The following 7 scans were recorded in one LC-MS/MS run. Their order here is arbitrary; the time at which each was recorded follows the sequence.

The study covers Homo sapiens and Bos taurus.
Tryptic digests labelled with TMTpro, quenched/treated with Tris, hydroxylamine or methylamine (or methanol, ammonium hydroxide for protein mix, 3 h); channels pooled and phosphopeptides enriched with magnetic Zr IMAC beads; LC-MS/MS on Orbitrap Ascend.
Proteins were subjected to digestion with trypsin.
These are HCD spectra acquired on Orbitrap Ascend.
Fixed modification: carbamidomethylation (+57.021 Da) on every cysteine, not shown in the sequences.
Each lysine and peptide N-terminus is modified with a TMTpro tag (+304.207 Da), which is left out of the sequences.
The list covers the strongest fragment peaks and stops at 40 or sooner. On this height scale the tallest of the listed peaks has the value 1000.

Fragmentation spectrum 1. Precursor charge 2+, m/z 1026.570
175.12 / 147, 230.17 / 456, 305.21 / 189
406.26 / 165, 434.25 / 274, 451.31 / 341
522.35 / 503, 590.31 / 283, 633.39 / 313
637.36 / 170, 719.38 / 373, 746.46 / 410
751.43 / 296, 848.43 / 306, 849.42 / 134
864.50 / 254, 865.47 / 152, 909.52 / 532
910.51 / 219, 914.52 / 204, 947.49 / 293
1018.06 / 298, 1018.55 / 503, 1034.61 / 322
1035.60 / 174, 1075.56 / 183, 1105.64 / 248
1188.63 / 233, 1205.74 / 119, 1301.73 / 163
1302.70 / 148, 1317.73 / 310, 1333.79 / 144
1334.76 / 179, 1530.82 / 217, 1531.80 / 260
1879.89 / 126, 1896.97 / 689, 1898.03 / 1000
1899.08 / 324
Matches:
* EGLDEVAGIINDAK [almost certain]
Fragment ions:
  451.31 y1
  522.35 y2
  751.43 y4
  864.50 y5
  1034.61 y7
  1105.64 y8
  1333.79 y10
  434.25 b1
  719.38 b4
  848.43 b5
  947.49 b6
  1018.55 b7
  1075.56 b8
  1188.63 b9
  1301.73 b10
  1530.82 b12
  406.26 a1
  1018.06 p-NH3++
  305.21 intact tag
Recorded at 73.0 min

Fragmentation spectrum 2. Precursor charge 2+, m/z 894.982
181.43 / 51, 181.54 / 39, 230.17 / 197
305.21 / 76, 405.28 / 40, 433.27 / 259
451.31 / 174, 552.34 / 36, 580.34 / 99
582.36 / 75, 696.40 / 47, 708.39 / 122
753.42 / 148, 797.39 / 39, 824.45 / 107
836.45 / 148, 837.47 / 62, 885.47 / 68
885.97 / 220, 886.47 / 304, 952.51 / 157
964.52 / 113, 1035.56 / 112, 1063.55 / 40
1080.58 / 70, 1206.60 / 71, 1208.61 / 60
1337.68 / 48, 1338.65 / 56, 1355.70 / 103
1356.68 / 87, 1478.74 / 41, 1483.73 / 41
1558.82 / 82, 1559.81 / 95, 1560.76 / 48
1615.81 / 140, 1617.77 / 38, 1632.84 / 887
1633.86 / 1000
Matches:
* QFQQGAAGNMK isolated at M+1 [highly likely]
* EYRAAGEQEK [less likely]
The fragments do not clearly separate these candidates.
Fragment ions (top candidate):
  451.31 y1
  582.36 y2
  696.40 y3
  753.42 y4
  824.45 y5
  952.51 y7
  1080.58 y8
  1208.61 y9
  1355.70 y10
  433.27 b1
  580.34 b2
  708.39 b3
  836.45 b4
  964.52 b6
  1035.56 b7
  1206.60 b9
  1337.68 b10
  1063.55 y8-NH3
  1338.65 y10-NH3
  405.28 a1
  552.34 a2
  885.47 p-H2O++
  885.97 p-NH3++
  305.21 intact tag
  886.47 p-NH3++ iso1
Recorded at 39.2 min

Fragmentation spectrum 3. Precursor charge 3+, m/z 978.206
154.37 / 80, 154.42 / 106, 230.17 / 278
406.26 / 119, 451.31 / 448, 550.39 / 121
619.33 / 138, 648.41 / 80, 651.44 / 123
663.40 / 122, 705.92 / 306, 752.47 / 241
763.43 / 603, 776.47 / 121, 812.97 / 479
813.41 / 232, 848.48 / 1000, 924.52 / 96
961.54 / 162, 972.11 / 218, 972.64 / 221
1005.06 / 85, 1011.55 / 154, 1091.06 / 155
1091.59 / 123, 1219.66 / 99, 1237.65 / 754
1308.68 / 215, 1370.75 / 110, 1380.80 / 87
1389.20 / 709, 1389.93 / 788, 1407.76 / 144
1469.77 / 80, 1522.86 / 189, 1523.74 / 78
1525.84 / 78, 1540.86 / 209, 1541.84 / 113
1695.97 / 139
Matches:
* TASVLSKDDVAPESGDTTVK [almost certain]
Fragment ions:
  451.31 y1
  550.39 y2
  651.44 y3
  752.47 y4
  924.52 y6
  1011.55 y7
  1237.65 y9
  619.33 y9++
  1308.68 y10
  1407.76 y11
  406.26 b1
  663.40 b4
  776.47 b5
  648.41 b7++
  705.92 b8++
  1525.84 b9
  763.43 b9++
  812.97 b10++
  1695.97 b11
  848.48 b11++
  961.54 b13++
  1005.06 b14++
  1091.06 b16++
  1219.66 y9-H2O
Recorded at 49.8 min

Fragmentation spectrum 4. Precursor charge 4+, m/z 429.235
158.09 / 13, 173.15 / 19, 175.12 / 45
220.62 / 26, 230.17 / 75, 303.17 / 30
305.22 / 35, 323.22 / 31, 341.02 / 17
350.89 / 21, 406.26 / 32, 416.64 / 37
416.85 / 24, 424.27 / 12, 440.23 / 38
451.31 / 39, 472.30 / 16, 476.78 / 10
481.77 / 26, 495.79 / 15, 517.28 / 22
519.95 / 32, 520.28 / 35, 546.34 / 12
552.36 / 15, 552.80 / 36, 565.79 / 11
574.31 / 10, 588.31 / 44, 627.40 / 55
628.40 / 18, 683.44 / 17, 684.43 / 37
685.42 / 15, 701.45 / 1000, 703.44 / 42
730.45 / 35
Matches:
* TRAEAEAAAVHGAR [almost certain]
Fragment ions:
  175.12 y1
  303.17 y3
  440.23 y4
  220.62 y4++
  406.26 b1
  481.77 b6++
  517.28 b7++
  552.80 b8++
  588.31 b9++
  158.09 y1-NH3
  305.22 intact tag
Recorded at 26.5 min

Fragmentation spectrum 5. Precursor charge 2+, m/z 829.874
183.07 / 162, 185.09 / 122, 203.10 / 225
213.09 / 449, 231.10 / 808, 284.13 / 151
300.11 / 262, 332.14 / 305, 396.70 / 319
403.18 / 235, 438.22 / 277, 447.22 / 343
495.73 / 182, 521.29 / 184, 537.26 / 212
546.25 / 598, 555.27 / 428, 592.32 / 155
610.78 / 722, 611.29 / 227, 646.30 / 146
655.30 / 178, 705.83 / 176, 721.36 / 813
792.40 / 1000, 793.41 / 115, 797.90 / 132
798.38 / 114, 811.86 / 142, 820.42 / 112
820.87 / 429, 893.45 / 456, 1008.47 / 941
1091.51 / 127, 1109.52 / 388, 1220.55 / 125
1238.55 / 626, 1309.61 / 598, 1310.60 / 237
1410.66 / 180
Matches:
* TDAEATDTEATET [almost certain]
Fragment ions:
  521.29 b2
  592.32 b3
  721.36 b4
  792.40 b5
  893.45 b6
  1008.47 b7
  1109.52 b8
  1238.55 b9
  1309.61 b10
  1410.66 b11
  231.10 y2-H2O
  332.14 y3-H2O
  403.18 y4-H2O
  1091.51 b8-H2O
  1220.55 b9-H2O
  820.87 p-H2O++
Recorded at 30.4 min

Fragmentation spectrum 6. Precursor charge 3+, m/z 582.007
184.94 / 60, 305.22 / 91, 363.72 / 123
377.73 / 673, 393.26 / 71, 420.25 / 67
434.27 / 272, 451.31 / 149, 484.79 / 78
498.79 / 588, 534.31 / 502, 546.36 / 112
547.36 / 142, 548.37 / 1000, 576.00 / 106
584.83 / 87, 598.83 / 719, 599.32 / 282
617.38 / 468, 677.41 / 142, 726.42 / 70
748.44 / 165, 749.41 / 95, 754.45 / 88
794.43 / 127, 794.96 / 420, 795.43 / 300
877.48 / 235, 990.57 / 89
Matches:
* ALGAHLEAEPK [almost certain]
Fragment ions:
  451.31 y1
  548.37 y2
  677.41 y3
  748.44 y4
  877.48 y5
  990.57 y6
  546.36 b3
  617.38 b4
  754.45 b5
  377.73 b5++
  434.27 b6++
  498.79 b7++
  534.31 b8++
  598.83 b9++
  576.00 p-H2O+++
Recorded at 43.4 min

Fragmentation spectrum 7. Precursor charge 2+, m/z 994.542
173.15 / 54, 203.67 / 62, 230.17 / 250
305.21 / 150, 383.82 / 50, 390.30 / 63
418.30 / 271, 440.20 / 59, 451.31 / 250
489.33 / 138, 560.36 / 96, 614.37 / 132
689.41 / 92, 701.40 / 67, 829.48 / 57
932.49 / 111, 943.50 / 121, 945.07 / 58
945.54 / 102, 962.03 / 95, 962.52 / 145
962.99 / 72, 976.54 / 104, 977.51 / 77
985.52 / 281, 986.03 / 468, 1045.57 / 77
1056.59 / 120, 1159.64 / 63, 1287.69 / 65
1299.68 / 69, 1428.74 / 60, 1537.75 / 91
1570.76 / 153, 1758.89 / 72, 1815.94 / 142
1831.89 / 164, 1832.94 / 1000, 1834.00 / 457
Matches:
* IAAENELNQSYK [almost certain]
Fragment ions:
  451.31 y1
  614.37 y2
  701.40 y3
  829.48 y4
  943.50 y5
  1056.59 y6
  1299.68 y8
  1428.74 y9
  1570.76 y11
  418.30 b1
  489.33 b2
  560.36 b3
  689.41 b4
  932.49 b6
  1045.57 b7
  1159.64 b8
  1287.69 b9
  1537.75 b11
  390.30 a1
  986.03 p-NH3++
  305.21 intact tag
Recorded at 48.8 min